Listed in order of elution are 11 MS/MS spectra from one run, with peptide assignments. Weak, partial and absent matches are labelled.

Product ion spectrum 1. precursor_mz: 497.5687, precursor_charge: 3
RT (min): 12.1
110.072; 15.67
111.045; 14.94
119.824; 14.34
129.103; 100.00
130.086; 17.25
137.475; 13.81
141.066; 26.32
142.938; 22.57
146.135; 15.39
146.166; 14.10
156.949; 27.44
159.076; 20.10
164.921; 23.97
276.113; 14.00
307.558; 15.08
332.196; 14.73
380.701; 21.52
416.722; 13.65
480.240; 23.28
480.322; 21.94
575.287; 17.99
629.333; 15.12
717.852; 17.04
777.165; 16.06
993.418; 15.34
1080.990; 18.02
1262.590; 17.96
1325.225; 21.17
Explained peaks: y3 332.196; y5 575.287; y7(2+) 380.701; y1-H2O 129.103; y1-NH3 130.086; a2 159.076
Likeliest peptide: GEKDGQDGKQDQGK picked at isotope +1
How sure: 0.60
Other contenders: other 0.40

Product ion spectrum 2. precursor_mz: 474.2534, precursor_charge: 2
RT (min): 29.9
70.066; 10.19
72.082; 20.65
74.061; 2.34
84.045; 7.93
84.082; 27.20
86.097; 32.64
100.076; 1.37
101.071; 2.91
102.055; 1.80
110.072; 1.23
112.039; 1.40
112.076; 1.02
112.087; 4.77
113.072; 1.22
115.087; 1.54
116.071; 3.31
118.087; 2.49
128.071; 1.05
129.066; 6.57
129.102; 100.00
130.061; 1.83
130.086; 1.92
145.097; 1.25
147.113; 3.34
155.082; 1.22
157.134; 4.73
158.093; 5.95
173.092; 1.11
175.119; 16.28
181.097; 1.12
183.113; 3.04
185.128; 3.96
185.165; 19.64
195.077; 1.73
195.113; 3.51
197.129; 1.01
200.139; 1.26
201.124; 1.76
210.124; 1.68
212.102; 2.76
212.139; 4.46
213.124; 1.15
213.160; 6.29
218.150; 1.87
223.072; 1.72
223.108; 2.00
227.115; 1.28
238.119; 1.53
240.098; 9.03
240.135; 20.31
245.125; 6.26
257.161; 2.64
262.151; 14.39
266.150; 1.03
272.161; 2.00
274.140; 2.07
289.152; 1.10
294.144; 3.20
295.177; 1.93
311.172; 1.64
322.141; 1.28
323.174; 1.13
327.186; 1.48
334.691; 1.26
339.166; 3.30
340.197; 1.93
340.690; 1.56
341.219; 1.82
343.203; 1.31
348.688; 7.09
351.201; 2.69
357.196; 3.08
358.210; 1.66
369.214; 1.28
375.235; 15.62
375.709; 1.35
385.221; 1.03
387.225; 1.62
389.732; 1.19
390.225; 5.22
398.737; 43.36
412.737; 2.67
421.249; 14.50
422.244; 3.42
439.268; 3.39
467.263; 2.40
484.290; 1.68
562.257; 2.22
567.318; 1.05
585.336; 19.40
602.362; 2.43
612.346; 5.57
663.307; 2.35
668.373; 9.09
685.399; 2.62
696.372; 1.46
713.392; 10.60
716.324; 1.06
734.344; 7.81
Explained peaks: y1 175.119; y2 262.151; y5 562.257; y6 663.307; y7 734.344; b2 213.160; y1-NH3 158.093; y2-NH3 245.125; a2 185.165; immonium V 72.082; immonium T 74.061; immonium L/I 86.097; immonium R-NH3 112.087
Likeliest peptide: VIATANDSR picked at isotope +1
How sure: 0.70
Other contenders: other 0.30

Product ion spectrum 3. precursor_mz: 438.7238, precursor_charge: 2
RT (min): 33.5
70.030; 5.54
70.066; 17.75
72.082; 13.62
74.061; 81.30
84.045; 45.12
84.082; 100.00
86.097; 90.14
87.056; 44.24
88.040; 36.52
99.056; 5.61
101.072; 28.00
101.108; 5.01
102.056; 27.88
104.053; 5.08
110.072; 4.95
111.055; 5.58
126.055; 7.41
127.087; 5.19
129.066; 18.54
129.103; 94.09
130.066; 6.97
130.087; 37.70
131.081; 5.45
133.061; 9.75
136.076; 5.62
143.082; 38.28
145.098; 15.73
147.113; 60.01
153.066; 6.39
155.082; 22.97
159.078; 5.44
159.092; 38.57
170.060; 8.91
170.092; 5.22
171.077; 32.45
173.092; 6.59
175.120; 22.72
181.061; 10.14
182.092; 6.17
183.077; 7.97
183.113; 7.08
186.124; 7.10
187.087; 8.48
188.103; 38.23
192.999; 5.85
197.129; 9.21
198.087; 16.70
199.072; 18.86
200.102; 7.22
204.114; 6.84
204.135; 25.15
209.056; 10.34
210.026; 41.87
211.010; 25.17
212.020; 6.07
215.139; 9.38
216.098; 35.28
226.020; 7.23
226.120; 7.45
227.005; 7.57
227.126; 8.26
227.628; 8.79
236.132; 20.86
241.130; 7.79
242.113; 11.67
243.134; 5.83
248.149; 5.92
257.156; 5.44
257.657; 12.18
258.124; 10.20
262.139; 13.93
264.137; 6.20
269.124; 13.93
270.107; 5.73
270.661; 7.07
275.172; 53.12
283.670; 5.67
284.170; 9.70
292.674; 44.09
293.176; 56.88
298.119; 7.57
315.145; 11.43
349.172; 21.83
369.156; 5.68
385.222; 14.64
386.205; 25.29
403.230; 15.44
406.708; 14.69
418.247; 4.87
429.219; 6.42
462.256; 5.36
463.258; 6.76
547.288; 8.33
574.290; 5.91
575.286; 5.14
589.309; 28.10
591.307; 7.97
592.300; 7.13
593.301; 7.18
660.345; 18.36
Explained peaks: y1 147.113; y2 204.135; y3 275.172; y4 403.230; y5 589.309; y6 660.345; b2 216.098; y1-H2O 129.103; y1-NH3 130.087; y2-H2O 186.124; y4-H2O 385.222; y4-NH3 386.205; b2-H2O 198.087; b2-NH3 199.072; b3-H2O 269.124; b3-NH3 270.107; a1 87.056; a2 188.103; precursor-H2O(2+) 429.219; immonium T 74.061; immonium Q-NH3 84.045; immonium K-NH3 84.082; immonium Q 101.072; immonium K 101.108; immonium W 159.092
Likeliest peptide: NTAWQAGK picked at isotope +1
How sure: 0.99
Other contenders: none
Calculated monoisotopic mass: 874.4297 Da; Order taken from the database: N1-T2

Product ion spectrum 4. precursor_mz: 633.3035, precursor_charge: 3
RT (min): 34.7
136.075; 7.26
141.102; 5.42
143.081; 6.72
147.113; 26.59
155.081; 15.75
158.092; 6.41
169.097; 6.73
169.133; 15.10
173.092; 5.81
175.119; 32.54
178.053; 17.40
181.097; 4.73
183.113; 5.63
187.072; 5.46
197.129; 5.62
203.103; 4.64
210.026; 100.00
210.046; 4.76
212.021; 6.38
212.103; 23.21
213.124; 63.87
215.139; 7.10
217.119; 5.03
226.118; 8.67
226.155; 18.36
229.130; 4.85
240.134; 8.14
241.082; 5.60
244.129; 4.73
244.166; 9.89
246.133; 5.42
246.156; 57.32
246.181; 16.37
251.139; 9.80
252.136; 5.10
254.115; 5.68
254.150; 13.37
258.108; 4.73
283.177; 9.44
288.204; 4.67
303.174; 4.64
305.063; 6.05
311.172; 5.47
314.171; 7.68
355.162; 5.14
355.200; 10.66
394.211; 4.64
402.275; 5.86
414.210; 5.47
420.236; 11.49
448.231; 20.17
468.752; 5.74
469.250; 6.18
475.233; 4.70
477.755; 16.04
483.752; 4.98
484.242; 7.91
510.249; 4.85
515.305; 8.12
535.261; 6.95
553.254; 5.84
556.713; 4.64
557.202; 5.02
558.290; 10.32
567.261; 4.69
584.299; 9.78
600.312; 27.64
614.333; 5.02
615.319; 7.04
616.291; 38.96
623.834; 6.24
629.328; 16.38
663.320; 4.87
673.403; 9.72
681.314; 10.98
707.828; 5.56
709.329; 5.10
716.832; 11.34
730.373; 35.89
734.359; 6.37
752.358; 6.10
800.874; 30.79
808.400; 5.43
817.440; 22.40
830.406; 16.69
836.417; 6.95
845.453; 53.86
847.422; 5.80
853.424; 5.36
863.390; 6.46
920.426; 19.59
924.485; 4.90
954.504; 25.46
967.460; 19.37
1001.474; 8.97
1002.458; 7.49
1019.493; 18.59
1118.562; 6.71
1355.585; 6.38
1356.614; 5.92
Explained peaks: y1 175.119; y2 246.156; y3(2+) 181.097; y5(2+) 252.136; y6 600.312; y8 830.406; y9 967.460; y9(2+) 484.242; y13(2+) 681.314; y14(2+) 716.832; y15(2+) 752.358; y16(2+) 800.874; b2 143.081; b5 394.211; y1-NH3 158.092; y2-NH3 229.130; y4-H2O 414.210; y9-H2O(2+) 475.233; y14-H2O(2+) 707.828; internal AGP 226.118; internal PAA 240.134; internal GAE 258.108; internal PAAD 355.162
Likeliest peptide: AAGPPAAGAEHHTEPAADAR picked at isotope +1
How sure: 0.99
Other contenders: none
Calculated monoisotopic mass: 1895.8874 Da; Order taken from the database: G3-P4, G8-H11, T13-E14

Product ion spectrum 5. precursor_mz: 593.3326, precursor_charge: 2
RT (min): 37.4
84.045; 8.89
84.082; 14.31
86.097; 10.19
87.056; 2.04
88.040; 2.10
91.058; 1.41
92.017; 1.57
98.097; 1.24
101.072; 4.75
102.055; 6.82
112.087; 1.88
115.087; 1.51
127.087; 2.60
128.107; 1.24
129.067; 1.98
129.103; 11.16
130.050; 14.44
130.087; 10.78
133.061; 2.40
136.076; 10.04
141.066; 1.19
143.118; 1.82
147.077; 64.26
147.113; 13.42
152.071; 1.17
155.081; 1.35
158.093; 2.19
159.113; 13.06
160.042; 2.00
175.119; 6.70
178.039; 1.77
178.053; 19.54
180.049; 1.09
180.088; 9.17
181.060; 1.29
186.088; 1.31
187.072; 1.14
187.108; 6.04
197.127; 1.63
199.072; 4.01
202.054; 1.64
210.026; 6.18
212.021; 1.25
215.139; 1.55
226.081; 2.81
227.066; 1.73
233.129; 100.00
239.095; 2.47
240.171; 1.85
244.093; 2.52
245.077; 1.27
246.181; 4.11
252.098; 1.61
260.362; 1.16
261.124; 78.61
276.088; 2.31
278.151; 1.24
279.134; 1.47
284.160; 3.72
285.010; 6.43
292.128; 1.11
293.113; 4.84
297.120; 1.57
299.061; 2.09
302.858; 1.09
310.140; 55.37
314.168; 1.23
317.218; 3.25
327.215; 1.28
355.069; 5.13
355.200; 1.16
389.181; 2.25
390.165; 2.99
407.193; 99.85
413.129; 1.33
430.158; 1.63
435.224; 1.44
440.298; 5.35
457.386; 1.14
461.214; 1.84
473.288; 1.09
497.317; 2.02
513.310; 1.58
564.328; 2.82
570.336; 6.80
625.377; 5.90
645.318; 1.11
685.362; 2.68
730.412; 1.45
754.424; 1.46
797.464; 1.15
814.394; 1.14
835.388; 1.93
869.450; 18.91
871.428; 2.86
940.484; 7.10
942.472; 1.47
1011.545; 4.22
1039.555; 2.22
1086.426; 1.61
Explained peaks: no assignments
Likeliest peptide: no peptide assigned

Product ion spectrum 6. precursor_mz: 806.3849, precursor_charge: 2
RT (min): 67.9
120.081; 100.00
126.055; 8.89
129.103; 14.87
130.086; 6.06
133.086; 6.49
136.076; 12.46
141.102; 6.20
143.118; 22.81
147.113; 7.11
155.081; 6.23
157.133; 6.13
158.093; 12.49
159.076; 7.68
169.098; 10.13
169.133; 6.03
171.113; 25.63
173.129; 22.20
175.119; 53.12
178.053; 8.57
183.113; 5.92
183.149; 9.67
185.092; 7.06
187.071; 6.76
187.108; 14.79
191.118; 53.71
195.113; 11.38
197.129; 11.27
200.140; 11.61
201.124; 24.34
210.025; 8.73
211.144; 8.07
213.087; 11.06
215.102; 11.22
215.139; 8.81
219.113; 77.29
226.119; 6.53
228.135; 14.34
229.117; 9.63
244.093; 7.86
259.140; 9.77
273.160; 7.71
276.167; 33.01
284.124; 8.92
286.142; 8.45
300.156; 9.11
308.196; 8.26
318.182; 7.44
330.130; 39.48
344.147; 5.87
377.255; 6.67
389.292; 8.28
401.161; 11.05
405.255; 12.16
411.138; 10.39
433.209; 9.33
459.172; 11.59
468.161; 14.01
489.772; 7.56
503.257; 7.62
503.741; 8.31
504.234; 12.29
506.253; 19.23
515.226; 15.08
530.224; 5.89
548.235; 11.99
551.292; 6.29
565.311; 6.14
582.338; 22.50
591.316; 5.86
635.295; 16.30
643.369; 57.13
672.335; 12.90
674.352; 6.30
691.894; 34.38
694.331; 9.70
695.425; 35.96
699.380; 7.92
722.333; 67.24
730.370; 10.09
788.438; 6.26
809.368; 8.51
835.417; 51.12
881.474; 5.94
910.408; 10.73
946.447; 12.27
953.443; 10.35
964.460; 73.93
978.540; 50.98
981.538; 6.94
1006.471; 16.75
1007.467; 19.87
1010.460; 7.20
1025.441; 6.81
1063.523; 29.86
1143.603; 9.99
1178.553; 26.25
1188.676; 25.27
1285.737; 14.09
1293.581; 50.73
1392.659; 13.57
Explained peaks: y1 175.119; y2 276.167; y4 506.253; y5 635.295; y6 722.333; y7 835.417; y8 964.460; y9 1063.523; y10 1178.553; y11 1293.581; y12 1392.659; b2 219.113; b3 318.182; b4 433.209; b5 548.235; y1-NH3 158.093; y2-NH3 259.140; y8-H2O 946.447; b5-H2O 530.224; a2 191.118; internal AV-CO 143.118; internal AV 171.113; internal IS-CO 173.129; internal IS-H2O 183.113; internal VD-CO 187.108; internal IS 201.124; internal VD 215.102; internal VE 229.117; internal AVD 286.142; internal VDD 330.130; internal DVE 344.147; internal DDVE 459.172; immonium F 120.081
Likeliest peptide: FAVDDVEISETETR picked at isotope +1
How sure: 0.99
Other contenders: none
Calculated monoisotopic mass: 1609.7471 Da; Order taken from the database: F1-A2, T11-E12

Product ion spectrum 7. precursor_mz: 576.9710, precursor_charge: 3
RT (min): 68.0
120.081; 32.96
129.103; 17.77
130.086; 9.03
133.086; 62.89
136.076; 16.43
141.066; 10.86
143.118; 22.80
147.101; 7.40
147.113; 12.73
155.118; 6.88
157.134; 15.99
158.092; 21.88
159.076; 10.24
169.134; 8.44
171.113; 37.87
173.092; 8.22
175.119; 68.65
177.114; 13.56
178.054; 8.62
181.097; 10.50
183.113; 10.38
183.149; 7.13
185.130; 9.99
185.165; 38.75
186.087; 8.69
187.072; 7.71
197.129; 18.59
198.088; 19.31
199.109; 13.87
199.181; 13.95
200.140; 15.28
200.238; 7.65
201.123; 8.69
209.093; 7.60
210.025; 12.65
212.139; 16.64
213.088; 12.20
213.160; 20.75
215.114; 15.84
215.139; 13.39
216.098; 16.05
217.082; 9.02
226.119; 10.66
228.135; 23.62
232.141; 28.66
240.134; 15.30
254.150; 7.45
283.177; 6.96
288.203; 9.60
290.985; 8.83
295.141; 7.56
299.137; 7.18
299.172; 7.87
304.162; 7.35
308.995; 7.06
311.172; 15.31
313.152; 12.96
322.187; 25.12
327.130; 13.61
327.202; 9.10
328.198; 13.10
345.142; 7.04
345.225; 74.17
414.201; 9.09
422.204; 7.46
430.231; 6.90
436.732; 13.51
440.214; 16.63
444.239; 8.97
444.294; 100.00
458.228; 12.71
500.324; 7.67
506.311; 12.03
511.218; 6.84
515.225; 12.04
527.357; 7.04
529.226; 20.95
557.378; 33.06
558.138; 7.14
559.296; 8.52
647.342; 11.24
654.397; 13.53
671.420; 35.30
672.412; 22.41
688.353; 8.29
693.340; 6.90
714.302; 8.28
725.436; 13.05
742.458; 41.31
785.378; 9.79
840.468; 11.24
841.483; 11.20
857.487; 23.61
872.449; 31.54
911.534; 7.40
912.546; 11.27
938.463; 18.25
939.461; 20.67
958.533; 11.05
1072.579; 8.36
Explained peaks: y1 175.119; y2 232.141; y3 345.225; y4 444.294; y5 557.378; y6 671.420; y7 742.458; y8 857.487; y9 958.533; y10 1072.579; b2 171.113; b3 228.135; b5 458.228; y1-NH3 158.092; y2-NH3 215.114; y3-NH3 328.198; y6-NH3 654.397; y7-NH3 725.436; b4-H2O 311.172; b5-H2O 440.214; a2 143.118; a3 200.140; a5 430.231; internal GT-H2O 141.066; internal GT 159.076; internal PT-H2O 181.097; internal LV-CO 185.165; internal AN 186.087; internal DA 187.072; internal TN-H2O 198.088; internal PT 199.109; internal LV 213.160; internal TN 216.098; internal TD 217.082; internal PTN-H2O 295.141; internal ANL 299.172; internal PTN 313.152; internal NLV 327.202; internal GGTE 345.142; internal PTNT 414.201; internal PTNTD 529.226
Likeliest peptide: LGGTEPTNTDANLVLGR picked at isotope +1
How sure: 0.99
Other contenders: none
Calculated monoisotopic mass: 1726.8850 Da; Order taken from the database: L1-G2, T4-E5, P6-T7

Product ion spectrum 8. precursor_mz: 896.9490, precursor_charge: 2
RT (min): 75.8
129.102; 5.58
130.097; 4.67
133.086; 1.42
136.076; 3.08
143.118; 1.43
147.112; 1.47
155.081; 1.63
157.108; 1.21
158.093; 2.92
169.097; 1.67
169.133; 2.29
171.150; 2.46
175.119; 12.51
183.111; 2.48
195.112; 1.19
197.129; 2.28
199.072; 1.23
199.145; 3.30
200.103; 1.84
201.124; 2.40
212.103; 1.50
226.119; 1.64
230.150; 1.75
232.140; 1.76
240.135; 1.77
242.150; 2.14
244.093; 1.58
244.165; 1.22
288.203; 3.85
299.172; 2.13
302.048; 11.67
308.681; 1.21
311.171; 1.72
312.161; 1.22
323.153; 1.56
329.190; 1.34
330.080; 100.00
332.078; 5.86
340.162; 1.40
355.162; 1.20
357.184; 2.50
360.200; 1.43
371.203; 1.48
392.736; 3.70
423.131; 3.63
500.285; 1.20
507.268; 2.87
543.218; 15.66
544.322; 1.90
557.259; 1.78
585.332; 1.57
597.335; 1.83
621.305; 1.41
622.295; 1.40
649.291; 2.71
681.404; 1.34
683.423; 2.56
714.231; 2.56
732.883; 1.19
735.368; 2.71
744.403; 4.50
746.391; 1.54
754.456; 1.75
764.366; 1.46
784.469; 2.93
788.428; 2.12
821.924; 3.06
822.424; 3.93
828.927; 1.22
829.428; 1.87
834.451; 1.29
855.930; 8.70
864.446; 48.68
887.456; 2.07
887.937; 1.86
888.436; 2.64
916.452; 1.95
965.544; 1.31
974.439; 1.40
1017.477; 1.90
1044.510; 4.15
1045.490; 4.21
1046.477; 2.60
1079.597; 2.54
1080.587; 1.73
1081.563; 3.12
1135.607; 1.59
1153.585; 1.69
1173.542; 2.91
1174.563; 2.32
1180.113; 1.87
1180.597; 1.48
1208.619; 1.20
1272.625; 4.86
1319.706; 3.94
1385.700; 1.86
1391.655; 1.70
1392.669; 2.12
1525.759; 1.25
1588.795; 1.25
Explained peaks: y1 175.119; y7 683.423; y8 754.456; y12 1272.625; b3 357.184; b5 649.291; y1-H2O 157.108; y1-NH3 158.093; y4-NH3 371.203; y10-CH4SO 965.544; y11-CH4SO 1079.597; b3-NH3 340.162; a3 329.190; precursor-CH4SO(2+) 864.446; precursor-H2O(2+) 887.456; precursor-NH3(2+) 887.937; immonium Y 136.076; precursor-NH3(2+) 13C 888.436
Likeliest peptide: RAEYENM(ox)QAPVVGGVR picked at isotope +1
How sure: 0.70
Other contenders: other 0.30

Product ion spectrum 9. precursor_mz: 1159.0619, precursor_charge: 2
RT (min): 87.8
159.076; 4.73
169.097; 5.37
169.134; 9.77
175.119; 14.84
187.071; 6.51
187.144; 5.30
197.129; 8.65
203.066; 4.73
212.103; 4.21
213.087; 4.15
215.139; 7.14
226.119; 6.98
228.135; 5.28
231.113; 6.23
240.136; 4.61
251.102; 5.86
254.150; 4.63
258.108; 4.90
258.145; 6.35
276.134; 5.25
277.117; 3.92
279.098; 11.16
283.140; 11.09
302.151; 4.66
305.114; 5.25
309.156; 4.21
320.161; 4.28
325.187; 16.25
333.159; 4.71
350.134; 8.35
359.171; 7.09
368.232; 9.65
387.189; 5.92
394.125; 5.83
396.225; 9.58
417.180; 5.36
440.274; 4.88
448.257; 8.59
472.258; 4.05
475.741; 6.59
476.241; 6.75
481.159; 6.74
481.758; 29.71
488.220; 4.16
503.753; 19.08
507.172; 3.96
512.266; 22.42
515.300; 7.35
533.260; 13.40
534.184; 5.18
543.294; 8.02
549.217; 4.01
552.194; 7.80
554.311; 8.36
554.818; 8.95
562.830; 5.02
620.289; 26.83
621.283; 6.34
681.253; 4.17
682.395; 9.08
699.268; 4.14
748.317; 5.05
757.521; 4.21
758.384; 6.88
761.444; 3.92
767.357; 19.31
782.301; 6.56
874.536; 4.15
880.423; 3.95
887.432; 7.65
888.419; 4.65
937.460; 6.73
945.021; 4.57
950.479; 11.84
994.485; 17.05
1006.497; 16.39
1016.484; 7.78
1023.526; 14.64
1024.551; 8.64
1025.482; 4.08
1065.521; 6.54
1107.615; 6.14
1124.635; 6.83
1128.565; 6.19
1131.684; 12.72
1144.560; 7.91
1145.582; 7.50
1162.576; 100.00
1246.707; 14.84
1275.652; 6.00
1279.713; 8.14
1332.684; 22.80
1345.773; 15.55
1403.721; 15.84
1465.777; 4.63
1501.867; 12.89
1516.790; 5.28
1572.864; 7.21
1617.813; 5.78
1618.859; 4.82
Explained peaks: y4 476.241; y5 533.260; y6 620.289; y7 767.357; y9 937.460; y10 994.485; y11 1065.521; y12 1162.576; y13 1275.652; y14 1332.684; y15 1403.721; y16 1516.790; b2 203.066; b4 481.159; b5 552.194; b6 699.268; y2-H2O 258.145; y3-H2O 387.189; y12-H2O 1144.560; b5-H2O 534.184; b6-H2O 681.253; b7-H2O 782.301; internal PAG 226.119; internal GGL 228.135; internal GAE 258.108; internal PAGG 283.140; internal AFT-H2O 302.151; internal AFT 320.161; internal YDA 350.134; internal DYD 394.125; internal PAGGL 396.225; internal PAGGLF 543.294
Likeliest peptide: SDYDAFTLAGIPAGGLFSGAEEK picked at isotope +1
How sure: 0.99
Other contenders: none
Calculated monoisotopic mass: 2315.0958 Da; Order taken from the database: S1-D2, Y3-D4, G15-L16, A20-K23

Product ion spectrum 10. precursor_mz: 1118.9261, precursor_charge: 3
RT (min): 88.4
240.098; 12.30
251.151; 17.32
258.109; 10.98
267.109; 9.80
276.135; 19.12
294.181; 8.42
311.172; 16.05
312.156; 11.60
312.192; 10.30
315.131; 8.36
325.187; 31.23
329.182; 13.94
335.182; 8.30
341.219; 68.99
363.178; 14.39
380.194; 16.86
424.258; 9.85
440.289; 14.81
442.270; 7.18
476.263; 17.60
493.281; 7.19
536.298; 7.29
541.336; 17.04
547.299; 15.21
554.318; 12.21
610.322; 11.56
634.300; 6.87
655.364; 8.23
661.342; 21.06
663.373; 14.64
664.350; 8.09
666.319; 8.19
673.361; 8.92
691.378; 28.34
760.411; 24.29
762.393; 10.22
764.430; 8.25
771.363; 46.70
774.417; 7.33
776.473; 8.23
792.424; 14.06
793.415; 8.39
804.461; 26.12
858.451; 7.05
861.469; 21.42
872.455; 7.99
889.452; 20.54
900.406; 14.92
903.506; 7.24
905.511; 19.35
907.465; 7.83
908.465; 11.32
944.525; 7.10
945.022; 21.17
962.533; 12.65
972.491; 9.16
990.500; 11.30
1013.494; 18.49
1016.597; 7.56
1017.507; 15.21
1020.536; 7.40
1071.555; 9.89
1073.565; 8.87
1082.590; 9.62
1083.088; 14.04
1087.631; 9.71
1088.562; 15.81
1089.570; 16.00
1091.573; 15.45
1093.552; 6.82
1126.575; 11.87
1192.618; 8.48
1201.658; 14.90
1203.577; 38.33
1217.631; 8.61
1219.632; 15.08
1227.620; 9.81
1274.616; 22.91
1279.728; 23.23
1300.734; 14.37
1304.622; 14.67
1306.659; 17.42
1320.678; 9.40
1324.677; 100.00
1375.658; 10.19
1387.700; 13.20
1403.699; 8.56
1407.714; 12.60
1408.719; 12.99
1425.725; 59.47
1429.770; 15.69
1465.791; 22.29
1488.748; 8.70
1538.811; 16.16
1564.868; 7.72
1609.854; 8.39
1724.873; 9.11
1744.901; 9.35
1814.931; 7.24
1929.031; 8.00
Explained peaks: y6 634.300; y7 771.363; y8 900.406; y9 1013.494; y10 1126.575; y11 1227.620; y12 1324.677; y13 1425.725; y14 1538.811; y15 1609.854; y16 1724.873; b3 341.219; b4 440.289; b5 541.336; b9 903.506; b10 1016.597; b11 1087.631; b12 1201.658; b13 1300.734; b14 1429.770; b17(2+) 872.455; b18 1814.931; y12-H2O 1306.659; y13-H2O 1407.714; y13-NH3 1408.719; y17-H2O(2+) 889.452; y25-H2O(2+) 1320.678; internal ADA 258.109; internal ITP-H2O 294.181; internal QVT-H2O 311.172; internal ITP 312.192; internal QAD 315.131; internal QVT 329.182; internal PGAH 363.178; internal LEH 380.194; internal PGAHL 476.263; internal LLEH 493.281; internal PGAHLA 547.299; internal PTLLE 554.318; internal PTLLEH 691.378
Likeliest peptide: LVQVTPGAHLANVEQADAITPTLLEHLGTEQS picked at isotope +2
How sure: 0.98
Other contenders: none
Calculated monoisotopic mass: 3351.7310 Da; Order taken from the database: L1-Q3, P6-H9, Q15-A16, L27-S32

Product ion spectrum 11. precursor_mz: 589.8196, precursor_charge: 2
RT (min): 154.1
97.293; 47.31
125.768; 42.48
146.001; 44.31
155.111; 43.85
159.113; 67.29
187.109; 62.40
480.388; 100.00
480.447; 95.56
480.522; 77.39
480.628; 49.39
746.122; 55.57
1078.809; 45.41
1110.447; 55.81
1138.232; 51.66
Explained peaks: no assignments
Likeliest peptide: unassigned

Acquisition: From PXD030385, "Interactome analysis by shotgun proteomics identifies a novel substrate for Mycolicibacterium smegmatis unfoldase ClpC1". The biological source of the sample is Mycolicibacterium smegmatis MC2 155. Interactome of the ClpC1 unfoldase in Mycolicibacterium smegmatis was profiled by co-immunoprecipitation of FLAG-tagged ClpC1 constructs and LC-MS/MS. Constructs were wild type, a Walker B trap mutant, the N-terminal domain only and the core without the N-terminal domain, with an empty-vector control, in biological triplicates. Sample details: strain: MC2155; treatment: anti-FLAG co-immunoprecipitation. The digest was prepared with trypsin. Instrument: Q Exactive.